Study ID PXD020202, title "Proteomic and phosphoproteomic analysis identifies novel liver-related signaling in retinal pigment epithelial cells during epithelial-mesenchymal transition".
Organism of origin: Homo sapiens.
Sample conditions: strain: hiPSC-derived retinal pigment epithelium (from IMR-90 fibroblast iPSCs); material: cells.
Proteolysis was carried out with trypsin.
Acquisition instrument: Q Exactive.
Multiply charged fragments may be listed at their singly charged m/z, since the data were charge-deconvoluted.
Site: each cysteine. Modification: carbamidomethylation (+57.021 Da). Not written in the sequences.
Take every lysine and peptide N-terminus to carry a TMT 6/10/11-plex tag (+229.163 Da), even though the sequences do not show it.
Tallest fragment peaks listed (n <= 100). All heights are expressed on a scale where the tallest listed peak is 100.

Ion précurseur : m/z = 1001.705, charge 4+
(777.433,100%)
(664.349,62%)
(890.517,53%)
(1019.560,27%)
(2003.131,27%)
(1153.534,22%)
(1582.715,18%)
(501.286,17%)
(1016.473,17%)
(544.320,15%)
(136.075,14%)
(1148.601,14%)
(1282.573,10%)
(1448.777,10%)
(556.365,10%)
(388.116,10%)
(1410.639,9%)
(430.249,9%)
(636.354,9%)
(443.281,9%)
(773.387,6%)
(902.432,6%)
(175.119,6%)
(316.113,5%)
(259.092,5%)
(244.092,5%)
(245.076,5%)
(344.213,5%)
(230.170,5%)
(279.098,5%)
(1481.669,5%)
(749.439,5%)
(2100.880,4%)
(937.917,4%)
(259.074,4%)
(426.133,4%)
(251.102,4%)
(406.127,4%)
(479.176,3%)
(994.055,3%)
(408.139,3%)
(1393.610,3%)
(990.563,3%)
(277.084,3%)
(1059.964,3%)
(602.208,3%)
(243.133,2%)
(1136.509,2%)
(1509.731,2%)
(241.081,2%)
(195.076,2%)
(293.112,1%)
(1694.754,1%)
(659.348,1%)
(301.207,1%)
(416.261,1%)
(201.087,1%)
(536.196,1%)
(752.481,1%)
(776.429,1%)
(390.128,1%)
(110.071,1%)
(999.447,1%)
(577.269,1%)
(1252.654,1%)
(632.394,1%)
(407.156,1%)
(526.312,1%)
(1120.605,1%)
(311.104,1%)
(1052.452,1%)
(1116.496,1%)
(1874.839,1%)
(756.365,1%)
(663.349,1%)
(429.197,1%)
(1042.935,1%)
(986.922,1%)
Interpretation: AEAYLIEEM[Oxidation]YDEAIQDYETAQEHNENDQQIR
Confidence in the match: confident
Other possibilities: n/a
Chemical formula: C167[13C]4H256N43[15N]O65S
Monoisotopic mass: 4002.7904 Da
Matched intensity: 86%
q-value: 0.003
Order not shown by the fragments: M9-D16, Y17-E18, Q29-I30
Annotated peaks:
175.12: y1
416.26: y3
544.32: y4
659.35: y5
773.39: y6
902.43: y7
1016.47: y8
1153.53: y9
577.27: y9^2
1282.57: y10
1410.64: y11
1481.67: y12
1582.72: y13
1874.84: y15
937.92: y15^2
301.21: b1
430.25: b2
501.29: b3
664.35: b4
777.43: b5
890.52: b6
1019.56: b7
1148.60: b8
526.31: y4-H2O
756.37: y6-NH3
999.45: y8-NH3
1136.51: y9-NH3
1393.61: y11-NH3
986.92: y16-NH3^2
2100.88: y17-NH3
1509.73: b11-CH4SO
636.35: a4
749.44: a5
1120.61: a8
201.09: internal EA
241.08: internal EE-H2O
243.13: internal IE
244.09: internal QD
245.08: internal DE
251.10: internal YD-CO
259.07: internal EM[Oxidation]-H2O
259.09: internal EE
277.08: internal EM[Oxidation]
279.10: internal YD
293.11: internal YE
311.10: internal M[Oxidation]Y
316.11: internal DEA
388.12: internal EEM[Oxidation]-H2O
390.13: internal YDE-H2O
406.13: internal EEM[Oxidation]
407.16: internal QDY
408.14: internal YDE
426.13: internal M[Oxidation]YD
429.20: internal DEAI
479.18: internal YDEA
536.20: internal QDYE
110.07: immonium H
136.08: immonium Y
230.17: whole tag